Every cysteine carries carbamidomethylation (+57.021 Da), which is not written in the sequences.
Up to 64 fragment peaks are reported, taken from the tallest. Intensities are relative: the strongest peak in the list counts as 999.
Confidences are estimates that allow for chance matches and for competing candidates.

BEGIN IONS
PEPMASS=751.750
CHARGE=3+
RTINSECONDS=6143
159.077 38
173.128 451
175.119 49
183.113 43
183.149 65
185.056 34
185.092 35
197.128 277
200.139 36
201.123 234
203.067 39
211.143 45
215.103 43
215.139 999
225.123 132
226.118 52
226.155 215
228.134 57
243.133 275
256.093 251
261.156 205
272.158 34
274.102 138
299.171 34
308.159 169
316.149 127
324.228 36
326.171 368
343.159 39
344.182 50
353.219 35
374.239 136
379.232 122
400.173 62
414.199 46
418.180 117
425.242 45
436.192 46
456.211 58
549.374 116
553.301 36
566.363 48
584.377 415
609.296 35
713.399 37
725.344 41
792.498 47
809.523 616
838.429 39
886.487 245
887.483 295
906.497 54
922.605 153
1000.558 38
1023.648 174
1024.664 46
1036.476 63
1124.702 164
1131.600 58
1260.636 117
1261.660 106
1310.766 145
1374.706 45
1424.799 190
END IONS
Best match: EITVDSALNDATTLPKPILNK
Match confidence: near certain
PTMs: none | Explained intensity: 73% | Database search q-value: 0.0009 | Order taken from the database: E1-I2, V4-L8, D10-A11, P15-K16, P17-I18, N20-K21
Interpreted peaks:
159.077  int(SA)
173.128  int(TV-CO)
183.113  int(TV-H2O)
183.149  int(LP-CO)
185.056  int(DS-H2O)
200.139  int(LN-CO)
201.123  int(TV)
203.067  int(DS)
211.143  int(LP)
215.103  int(VD)
215.139  a2
225.123  b2-H2O
226.155  int(PK)
228.134  int(LN)
243.133  b2
256.093  int(DSA-H2O)
261.156  y2
272.158  int(SAL)
274.102  int(DSA)
299.171  int(ALN)
316.149  int(TVD)
324.228  int(PIL)
326.171  b3-H2O
343.159  int(LND)
344.182  b3
374.239  y3
414.199  int(ALND)
425.242  b4-H2O
549.374  int(PKPIL)
584.377  y5
792.498  y7-NH3
809.523  y7
922.605  y8
1023.648  y9
1024.664  y9 isotope
1124.702  y10
1310.766  y12
1424.799  y13

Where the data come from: Sample details: organism: human gut metagenome; material: feces. The digesting enzyme was trypsin. Mass spectrometer: Q Exactive HF.